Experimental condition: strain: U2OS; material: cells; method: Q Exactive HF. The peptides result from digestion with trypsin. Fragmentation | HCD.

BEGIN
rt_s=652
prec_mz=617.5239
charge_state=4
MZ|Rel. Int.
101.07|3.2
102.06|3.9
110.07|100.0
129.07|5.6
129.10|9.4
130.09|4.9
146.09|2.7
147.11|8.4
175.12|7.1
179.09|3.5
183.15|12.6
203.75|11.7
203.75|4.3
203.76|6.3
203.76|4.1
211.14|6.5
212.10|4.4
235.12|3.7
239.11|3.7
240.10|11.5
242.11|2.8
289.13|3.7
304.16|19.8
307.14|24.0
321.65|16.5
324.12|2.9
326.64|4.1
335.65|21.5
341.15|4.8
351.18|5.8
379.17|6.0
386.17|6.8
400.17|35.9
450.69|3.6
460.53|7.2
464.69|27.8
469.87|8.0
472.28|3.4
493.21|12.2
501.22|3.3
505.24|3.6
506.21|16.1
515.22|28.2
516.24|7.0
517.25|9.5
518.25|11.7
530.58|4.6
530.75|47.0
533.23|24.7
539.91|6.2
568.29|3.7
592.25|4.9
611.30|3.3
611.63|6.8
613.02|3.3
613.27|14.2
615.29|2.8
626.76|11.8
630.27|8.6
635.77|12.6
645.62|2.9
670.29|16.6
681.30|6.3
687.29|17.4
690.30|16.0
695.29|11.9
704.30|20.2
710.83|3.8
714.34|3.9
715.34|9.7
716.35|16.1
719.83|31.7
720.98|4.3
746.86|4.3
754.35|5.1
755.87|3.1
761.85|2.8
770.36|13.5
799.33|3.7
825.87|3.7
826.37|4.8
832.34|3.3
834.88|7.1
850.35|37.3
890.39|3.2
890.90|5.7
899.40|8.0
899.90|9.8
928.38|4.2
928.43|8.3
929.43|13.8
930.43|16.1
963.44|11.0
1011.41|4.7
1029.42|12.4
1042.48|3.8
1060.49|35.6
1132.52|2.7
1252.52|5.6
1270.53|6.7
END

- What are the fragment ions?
  immonium E at 102.06 | immonium H at 110.07 | y1-H2O at 129.10 | y1-NH3 at 130.09 | y1 at 147.11 | internal PL-CO at 183.15 | internal PL at 211.14 | internal HP at 235.12 | internal PGS at 242.11 | y2-H2O at 289.13 | y2 at 307.14 | b6-H2O 2+ at 326.64 | b6 2+ at 335.65 | internal PGSH at 379.17 | b7 2+ at 400.17 | b8 2+ at 464.69 | b13 3+ at 469.87 | y4 at 493.21 | a5 at 505.24 | b9-H2O 2+ at 506.21 | b9 2+ at 515.22 | y9 2+ at 530.75 | b5 at 533.23 | b15 3+ at 539.91 | internal PLYGH at 568.29 | b11 2+ at 592.25 | p-H2O 4+ at 613.02 | b17 3+ at 613.27 | b12-H2O 2+ at 626.76 | y5 at 630.27 | b12 2+ at 635.77 | y17 3+ at 645.62 | b6 at 670.29 | y6 at 687.29 | b13-H2O 2+ at 695.29 | b13 2+ at 704.30 | y13-H2O 2+ at 710.83 | y13 2+ at 719.83 | b20 3+ at 720.98 | y14 2+ at 770.36 | b7 at 799.33 | y15-H2O 2+ at 825.87 | y15-H2O 2+ isotope at 826.37 | y7-H2O at 832.34 | y15 2+ at 834.88 | y7 at 850.35 | y16-H2O 2+ at 890.39 | b16 2+ at 890.90 | y16 2+ at 899.40 | y16 2+ isotope at 899.90 | b8 at 928.38 | y8 at 963.44 | b9-H2O at 1011.41 | b9 at 1029.42 | y9-H2O at 1042.48 | y9 at 1060.49 | b12-H2O at 1252.52 | b12 at 1270.53

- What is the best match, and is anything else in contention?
  1) RDSSSHEETPGSHPLYGHGEC(+57.02)K (prob. 0.99)

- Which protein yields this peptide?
  Forkhead box protein P4 (FOXP4, Q8IVH2), residues 289 to 310.

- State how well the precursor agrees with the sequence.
  Error +1.9 ppm vs. calculated m/z 617.5227.

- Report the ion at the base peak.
  At m/z 110.07 the ion is immonium H, which denotes the immonium ion of histidine.

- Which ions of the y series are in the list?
  y1, y2, y4, y5, y6, y7, y8, y9, y13, y14, y15, y16 and y17.